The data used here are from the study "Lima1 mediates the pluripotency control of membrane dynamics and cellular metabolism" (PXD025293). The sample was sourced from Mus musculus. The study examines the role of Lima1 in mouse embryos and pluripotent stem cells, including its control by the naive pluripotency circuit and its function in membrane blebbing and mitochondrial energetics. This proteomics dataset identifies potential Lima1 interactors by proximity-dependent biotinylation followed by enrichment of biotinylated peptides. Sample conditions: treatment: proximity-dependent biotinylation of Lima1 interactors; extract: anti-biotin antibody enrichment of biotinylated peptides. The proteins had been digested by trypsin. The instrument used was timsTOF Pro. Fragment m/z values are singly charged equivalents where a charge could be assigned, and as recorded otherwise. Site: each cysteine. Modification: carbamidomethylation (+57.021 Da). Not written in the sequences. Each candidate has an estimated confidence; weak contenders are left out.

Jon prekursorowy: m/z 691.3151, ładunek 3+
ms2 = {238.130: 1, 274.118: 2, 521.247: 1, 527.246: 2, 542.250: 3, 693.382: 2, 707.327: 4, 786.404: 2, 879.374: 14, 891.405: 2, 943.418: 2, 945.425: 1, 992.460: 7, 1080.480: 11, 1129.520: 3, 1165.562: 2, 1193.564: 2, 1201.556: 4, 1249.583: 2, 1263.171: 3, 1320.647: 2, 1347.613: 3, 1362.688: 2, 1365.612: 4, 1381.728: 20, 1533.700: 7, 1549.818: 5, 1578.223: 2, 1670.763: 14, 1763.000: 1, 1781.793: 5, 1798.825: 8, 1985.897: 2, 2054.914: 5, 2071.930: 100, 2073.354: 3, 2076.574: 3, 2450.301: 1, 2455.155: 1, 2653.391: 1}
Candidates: {"SWQHWFAHIGDWCVSR": 0.99}
Mods: only the fixed ones | Formula: C96H126N28O23S | Theoretical neutral mass: 2070.9271 Da | Precursor mass error: -1.8 ppm | Matched intensity: 74% | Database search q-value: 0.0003 | From protein: Valine--tRNA ligase, mitochondrial (Vars2, Q3U2A8) | Protein's organism: Mus musculus | Precursor neutral mass: 2070.923 Da
Assignments:
b(2)	274.118
y(4)	521.247
internal HWFA	542.250
y(5)	707.327
y(7)	879.374
y(14)-NH3++	891.405
b(7)	943.418
y(8)	992.460
b(8)	1080.480
y(9)	1129.520
a(9)	1165.562
b(9)	1193.564
y(11)	1347.613
b(11)	1365.612
y(12)	1533.700
y(13)	1670.763
y(14)-NH3	1781.793
y(14)	1798.825
precursor	2071.930